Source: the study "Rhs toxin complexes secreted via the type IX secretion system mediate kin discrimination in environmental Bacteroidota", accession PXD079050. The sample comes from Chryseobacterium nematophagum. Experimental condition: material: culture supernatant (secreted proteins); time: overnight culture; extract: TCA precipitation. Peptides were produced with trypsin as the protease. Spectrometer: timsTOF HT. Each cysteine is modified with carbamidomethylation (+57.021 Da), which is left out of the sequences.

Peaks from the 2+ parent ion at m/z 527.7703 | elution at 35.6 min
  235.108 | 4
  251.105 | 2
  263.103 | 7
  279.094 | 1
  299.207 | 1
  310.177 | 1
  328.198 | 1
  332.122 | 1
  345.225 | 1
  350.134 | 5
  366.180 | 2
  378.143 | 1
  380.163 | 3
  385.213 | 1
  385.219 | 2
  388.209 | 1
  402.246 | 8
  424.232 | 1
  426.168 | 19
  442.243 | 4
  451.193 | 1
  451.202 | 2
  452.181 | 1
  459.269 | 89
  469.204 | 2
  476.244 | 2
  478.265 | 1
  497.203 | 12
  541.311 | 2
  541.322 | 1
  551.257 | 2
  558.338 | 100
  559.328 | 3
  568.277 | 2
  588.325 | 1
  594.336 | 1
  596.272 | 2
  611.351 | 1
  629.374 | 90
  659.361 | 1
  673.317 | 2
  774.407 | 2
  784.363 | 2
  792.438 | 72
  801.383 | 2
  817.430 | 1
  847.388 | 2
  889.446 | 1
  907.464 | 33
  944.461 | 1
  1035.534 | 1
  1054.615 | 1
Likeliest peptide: FDYAVGGLGR (firm)
Modified residues: none
Formula: C48H71N13O14
Calculated mass: 1053.5243 Da
Precursor mass error: +1.6 ppm
Explained intensity: 90%
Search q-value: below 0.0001
Species: Chryseobacterium nematophagum
Observed mass: 1053.526 Da
Peak labels: 345.23 -> y3, 402.25 -> y4, 459.27 -> y5, 558.34 -> y6, 629.37 -> y7, 792.44 -> y8, 907.46 -> y9, 263.10 -> b2, 426.17 -> b3, 497.20 -> b4, 596.27 -> b5, 328.20 -> y3-NH3, 385.22 -> y4-NH3, 442.24 -> y5-NH3, 541.31 -> y6-NH3, 388.21 -> y8-NH3(2+), 235.11 -> a2, 568.28 -> a5, 350.13 -> int(DYA)
Probably co-isolated: HLSHLAWHDPLQEAYYK, charge 4, m/z 527.77; its peaks: 310.18 -> y2, 588.33 -> b5, 659.36 -> b6, 673.32 -> y5, 801.38 -> y6